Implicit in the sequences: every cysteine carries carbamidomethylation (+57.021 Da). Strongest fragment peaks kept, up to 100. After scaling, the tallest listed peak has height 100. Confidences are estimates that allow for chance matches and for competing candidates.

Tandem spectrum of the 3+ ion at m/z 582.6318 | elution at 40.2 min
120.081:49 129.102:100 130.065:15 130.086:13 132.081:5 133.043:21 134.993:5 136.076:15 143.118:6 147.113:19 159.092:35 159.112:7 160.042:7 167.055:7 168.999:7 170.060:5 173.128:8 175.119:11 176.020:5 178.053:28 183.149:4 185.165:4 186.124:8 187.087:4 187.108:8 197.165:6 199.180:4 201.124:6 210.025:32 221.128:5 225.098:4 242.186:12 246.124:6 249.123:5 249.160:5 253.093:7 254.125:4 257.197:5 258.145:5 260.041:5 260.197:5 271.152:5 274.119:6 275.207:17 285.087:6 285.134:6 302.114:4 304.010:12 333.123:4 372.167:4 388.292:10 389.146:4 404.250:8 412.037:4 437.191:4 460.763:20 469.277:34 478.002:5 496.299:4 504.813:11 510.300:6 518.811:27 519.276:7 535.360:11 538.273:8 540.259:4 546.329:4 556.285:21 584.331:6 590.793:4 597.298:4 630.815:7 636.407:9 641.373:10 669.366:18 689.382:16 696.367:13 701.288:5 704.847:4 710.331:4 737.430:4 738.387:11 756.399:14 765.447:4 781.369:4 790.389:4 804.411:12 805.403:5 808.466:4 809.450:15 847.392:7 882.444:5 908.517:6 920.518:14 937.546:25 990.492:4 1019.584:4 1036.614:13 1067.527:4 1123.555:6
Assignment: NRPTSISWDGLDSGKL
Conf.: 0.99
Also possible: none found
Formula: C75H120N22O26 | Precursor error: -0.5 ppm | Bonds covered: 10 of 15 | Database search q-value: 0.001 | Source protein: Phosphatidylethanolamine-binding protein 1 (PEBP1, P30086) | Precursor neutral mass: 1744.874 Da | Residues the ladder does not order: N1-R2, P3-S5, G10-L11, K15-L16
Matched peaks: 159.09 is Imm-W, 159.11 is y3(2+), 242.19 is y2-H2O, 254.13 is b2-NH3, 260.20 is y2, 271.15 is b2, 404.25 is y4, 519.28 is y5, 538.27 is b5-H2O, 556.29 is b5, 630.82 is y12-NH3(2+), 641.37 is a6, 669.37 is b6, 689.38 is y7, 756.40 is b7, 804.41 is y8, 990.49 is y9

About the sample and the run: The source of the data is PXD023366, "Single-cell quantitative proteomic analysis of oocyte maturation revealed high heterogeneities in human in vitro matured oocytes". Sample source (organism): Homo sapiens. Sample conditions: material: oocyte (single cell); time: germinal vesicle stage; treatment: none (immature). Proteins were digested with trypsin. Instrument: Q Exactive HF; fragmentation: HCD.